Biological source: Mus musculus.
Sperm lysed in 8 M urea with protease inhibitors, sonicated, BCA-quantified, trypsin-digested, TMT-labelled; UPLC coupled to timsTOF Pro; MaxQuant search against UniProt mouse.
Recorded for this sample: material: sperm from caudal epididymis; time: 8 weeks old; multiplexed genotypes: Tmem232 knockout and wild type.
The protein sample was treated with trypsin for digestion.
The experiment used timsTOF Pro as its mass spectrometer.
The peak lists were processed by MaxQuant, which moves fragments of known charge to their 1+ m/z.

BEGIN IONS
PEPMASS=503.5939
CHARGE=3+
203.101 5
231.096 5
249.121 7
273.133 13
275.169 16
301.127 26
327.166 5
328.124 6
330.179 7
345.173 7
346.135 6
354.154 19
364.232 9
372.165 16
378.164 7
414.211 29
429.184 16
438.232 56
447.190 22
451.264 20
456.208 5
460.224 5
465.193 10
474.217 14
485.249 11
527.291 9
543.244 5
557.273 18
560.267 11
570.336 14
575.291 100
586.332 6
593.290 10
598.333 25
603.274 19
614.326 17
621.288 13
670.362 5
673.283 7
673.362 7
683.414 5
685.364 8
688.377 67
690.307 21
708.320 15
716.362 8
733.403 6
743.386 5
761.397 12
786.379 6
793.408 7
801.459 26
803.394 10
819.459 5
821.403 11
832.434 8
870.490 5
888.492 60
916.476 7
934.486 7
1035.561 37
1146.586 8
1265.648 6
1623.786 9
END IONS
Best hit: DKTEFSIIHYAGK
Probability correct: 99%
Chemical formula: C69H105N17O21
Precursor error: -4.8 ppm
Explained intensity: 72%
Cleavages seen: 9 of 12
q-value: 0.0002
Source protein: Myosin-11 (Myh11, O08638)
Residues whose order the peaks leave open: D1-K2, A11-K13
Fragment matches: {"int(TE-28)": 203.101, "int(TE)": 231.096, "int(HY-28)": 273.133, "y3": 275.169, "int(HY)": 301.127, "b3-18": 327.166, "b3": 345.173, "int(IIH)": 364.232, "int(HYA)": 372.165, "int(TEF)": 378.164, "int(IHY)": 414.211, "int(HYAG)": 429.184, "y4": 438.232, "int(SIIH)": 451.264, "b4-18": 456.208, "int(TEFS)": 465.193, "b4": 474.217, "int(IHYA)": 485.249, "y5": 575.291, "a5": 593.290, "b5-18": 603.274, "b5": 621.288, "y6": 688.377, "b6-18": 690.307, "b6": 708.320, "a7": 793.408, "y7": 801.459, "b7-18": 803.394, "b7": 821.403, "y8-18": 870.490, "y8": 888.492, "b8-18": 916.476, "b8": 934.486, "y9": 1035.561, "y10-18": 1146.586, "y11": 1265.648}